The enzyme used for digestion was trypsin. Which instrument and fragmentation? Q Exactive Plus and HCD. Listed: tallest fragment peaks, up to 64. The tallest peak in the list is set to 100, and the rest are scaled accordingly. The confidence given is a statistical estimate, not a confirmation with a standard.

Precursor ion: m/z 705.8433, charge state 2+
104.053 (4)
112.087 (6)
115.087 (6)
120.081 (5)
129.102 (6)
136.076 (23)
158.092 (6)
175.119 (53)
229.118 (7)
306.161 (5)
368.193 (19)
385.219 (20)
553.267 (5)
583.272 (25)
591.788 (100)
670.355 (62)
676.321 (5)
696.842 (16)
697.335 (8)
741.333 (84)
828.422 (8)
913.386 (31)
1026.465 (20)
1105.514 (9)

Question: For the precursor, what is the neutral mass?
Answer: Multiplying (m/z − 1.00728) by 2 gives a neutral mass of 1409.672 Da.

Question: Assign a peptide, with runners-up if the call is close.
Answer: IDRLGDASYNMR
Probability correct: 99%
Alternative assignments: -

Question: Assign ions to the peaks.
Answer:
175.119: y1
306.161: y2
583.272: y4
741.333: y6
913.386: y8
1026.465: y9
591.788: y10++
229.118: b2
385.219: b3
670.355: b6
828.422: b8
1105.514: b10
553.267: b10++
158.092: y1-NH3
368.193: b3-NH3
696.842: parent-H2O++
697.335: parent-NH3++
104.053: Imm-M
112.087: Imm-R-NH3
136.076: Imm-Y

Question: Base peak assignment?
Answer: The ion y10++ gives the peak at m/z 591.788; it corresponds to the last 10 residues (RLGDASYNMR), charge 2+.

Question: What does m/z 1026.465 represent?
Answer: m/z: 1026.465 | Ion: y9 | Description: the last 9 residues (LGDASYNMR), charge 1+